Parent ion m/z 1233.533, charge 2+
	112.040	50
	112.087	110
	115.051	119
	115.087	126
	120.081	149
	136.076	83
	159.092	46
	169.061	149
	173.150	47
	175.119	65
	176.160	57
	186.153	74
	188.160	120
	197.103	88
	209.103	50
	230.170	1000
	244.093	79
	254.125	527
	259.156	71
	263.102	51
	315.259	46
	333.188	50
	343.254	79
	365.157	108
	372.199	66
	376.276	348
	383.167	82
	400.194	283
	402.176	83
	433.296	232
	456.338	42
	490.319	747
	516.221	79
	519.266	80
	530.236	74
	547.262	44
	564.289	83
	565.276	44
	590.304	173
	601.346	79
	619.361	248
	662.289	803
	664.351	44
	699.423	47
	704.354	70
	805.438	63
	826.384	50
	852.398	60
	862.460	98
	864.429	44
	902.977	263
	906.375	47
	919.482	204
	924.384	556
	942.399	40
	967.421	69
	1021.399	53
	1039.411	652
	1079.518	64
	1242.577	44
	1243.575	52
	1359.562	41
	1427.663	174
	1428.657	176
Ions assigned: imm R-17 at 112.087 | internal-GG at 115.051 | imm F at 120.081 | imm Y at 136.076 | imm W at 159.092 | b2-18 at 169.061 | whole tag at 230.170 | b3 at 244.093 | internal-FD at 263.102 | a4 at 372.199 | y1 at 376.276 | b4-17 at 383.167 | b4 at 400.194 | y2 at 433.296 | y3 at 490.319 | a5 at 519.266 | b5-17 at 530.236 | b5 at 547.262 | y4-18 at 601.346 | y4 at 619.361 | b6 at 662.289 | y5 at 805.438 | y6 at 862.460 | b8-18 at 906.375 | y7 at 919.482 | b8 at 924.384 | b9-18 at 1021.399 | b9 at 1039.411 | y8 at 1079.518 | y9 at 1242.577 | y9+i at 1243.575 | y12 at 1427.663 | y12+i at 1428.657
Possible sequences:
* (+42.01)-SGGRFDFDDGGAYC(+57.02)GGWEGGK(+229.16) 0.99
Mods: acetylation on the N-terminus, carbamidomethylation on C14 and a TMT 6/10/11-plex tag on K21
Formula: C104[13C]4H149N28[15N]O36S
Calculated mass: 2465.0545 Da
Explained intensity: 72%
From protein: Junctophilin-2 (Jph2, Q9ET78)
Location: 2-22
Observed mass: 2465.051 Da
Stretches of unproven order: S1-G3, F7-D8, G10-A12

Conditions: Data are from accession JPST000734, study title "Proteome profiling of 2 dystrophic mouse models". Organism(s): Mus musculus. Recorded for this sample: strain: C57BL/6 background; material: tibialis anterior muscle; health: mixed: healthy and Duchenne muscular dystrophy models; time: 16 weeks of age; multiplexed genotypes: wild type, mdx, mdx52 (3 mice each); fraction: IEF fraction 07. Cleavage enzyme: trypsin. Precursors were fragmented using HCD; instrument: Q Exactive.